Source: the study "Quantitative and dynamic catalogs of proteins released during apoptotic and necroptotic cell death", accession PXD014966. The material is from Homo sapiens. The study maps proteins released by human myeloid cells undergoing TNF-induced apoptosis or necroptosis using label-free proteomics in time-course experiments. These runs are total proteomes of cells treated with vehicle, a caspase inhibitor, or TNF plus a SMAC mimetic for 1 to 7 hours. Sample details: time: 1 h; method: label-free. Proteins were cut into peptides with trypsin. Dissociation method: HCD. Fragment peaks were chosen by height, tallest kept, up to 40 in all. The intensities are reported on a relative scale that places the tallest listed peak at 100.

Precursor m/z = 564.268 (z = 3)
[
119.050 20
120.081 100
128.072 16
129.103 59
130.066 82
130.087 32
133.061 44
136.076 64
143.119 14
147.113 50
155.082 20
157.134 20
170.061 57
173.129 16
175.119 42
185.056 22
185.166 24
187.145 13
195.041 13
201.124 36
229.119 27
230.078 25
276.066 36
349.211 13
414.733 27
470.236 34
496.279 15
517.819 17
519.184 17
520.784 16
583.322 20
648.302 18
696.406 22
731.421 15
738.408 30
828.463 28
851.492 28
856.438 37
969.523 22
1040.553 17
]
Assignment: DNNGSYALC[Carbamidomethyl]LLHEGK
Confidence: very high, 99%
Modified residues: carbamidomethylation on C9; Elemental formula: C71H111N21O25S; Bond coverage: 8 of 14; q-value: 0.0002; Protein: Tyrosine-protein kinase SYK (SYK, P43405); Position in protein: 198-212; Taxon: Homo sapiens
Annotated peaks: [(136.076, "imm. Y"), (129.103, "y1-H2O"), (147.113, "y1"), (856.438, "y7"), (470.236, "y4"), (130.087, "y1-NH3"), (230.078, "b2"), (969.523, "y8"), (696.406, "y6"), (583.322, "y5"), (1040.553, "y9"), (520.784, "y9++")]